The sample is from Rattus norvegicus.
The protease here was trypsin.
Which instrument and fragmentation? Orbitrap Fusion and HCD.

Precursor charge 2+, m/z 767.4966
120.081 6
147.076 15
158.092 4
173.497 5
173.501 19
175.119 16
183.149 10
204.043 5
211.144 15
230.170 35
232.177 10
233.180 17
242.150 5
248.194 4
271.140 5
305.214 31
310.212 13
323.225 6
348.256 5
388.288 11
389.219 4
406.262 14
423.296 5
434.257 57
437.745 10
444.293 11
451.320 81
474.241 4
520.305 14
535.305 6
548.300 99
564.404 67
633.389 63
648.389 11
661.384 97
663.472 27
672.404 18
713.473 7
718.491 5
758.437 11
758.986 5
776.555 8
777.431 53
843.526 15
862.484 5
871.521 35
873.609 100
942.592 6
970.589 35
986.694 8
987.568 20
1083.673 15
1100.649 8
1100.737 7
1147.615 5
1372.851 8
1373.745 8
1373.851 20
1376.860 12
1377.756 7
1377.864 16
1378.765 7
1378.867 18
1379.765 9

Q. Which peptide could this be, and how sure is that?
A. (tmtpro)-ENLPLVLK(tmtpro), 0.99

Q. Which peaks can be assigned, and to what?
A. 451.320 = y1 +K(tmtpro) | 564.404 = y2 +L | 663.472 = y3 +V | 776.555 = y4 +L | 873.609 = y5 +P | 986.694 = y6 +L | 1100.737 = y7 +N | 434.257 = b1 +(tmtpro)-E | 548.300 = b2 +N | 661.384 = b3 +L | 758.437 = b4 +P | 871.521 = b5 +L | 970.589 = b6 +V | 1083.673 = b7 +L | 406.262 = a1 | 520.305 = a2 | 633.389 = a3 | 843.526 = a5 | 942.592 = a6 | 758.986 = precursor-NH3²⁺ | 183.149 = LP-CO internal | 211.144 = LP internal | 310.212 = PLV internal | 423.296 = LPLV internal | 305.214 = tag ion

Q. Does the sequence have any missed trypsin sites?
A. There are none.

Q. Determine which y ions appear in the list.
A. y1, y2, y3, y4, y5, y6 and y7.

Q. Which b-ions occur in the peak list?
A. b1, b2, b3, b4, b5, b6 and b7.

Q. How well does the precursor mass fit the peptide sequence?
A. The calculated m/z comes out at 767.4966, for an error of 0.0 ppm.